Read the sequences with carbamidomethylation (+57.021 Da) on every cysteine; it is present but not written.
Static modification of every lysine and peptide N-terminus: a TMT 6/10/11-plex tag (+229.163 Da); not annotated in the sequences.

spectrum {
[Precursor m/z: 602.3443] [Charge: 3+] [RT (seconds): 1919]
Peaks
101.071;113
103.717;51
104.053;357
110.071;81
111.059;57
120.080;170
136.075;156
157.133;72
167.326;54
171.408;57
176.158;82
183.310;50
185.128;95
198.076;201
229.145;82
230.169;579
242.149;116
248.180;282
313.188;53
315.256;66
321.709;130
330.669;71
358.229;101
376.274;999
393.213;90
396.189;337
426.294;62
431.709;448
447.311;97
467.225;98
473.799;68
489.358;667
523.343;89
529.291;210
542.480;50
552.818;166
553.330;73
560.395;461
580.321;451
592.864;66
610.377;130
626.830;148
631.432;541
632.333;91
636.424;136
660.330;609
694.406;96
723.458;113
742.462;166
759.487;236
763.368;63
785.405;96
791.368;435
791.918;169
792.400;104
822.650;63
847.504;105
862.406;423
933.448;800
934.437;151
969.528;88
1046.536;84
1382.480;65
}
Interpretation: QGNMMAALQAALK (prob. 99%)
Elemental formula: C72[13C]8H139N19[15N]2O21S2; Calculated mass: 1804.0105 Da; Mass error: +0.3 ppm; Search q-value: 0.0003; Residues whose order the peaks leave open: G2-N3
Annotation: [(376.274, "y1"), (933.448, "b7"), (489.358, "y2"), (660.330, "b4"), (230.169, "tag ion"), (631.432, "y4"), (560.395, "y3"), (791.368, "b5"), (862.406, "b6"), (104.053, "immonium M"), (759.487, "y5"), (529.291, "b3"), (742.462, "y5-NH3"), (242.149, "int LQ"), (101.071, "immonium Q"), (358.229, "b1"), (185.128, "int AL"), (632.333, "a4"), (1046.536, "b8"), (157.133, "int AL-CO"), (313.188, "int ALQ")]

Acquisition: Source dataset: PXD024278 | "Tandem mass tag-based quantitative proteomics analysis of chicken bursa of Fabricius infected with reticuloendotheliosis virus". Sample organism: Gallus gallus. Sample conditions: strain: specific-pathogen-free chicken; material: bursa of Fabricius; fraction: 8. Protein digestion was performed with trypsin. The peptide ions were fragmented by HCD; the mass spectrometer was Q Exactive Plus.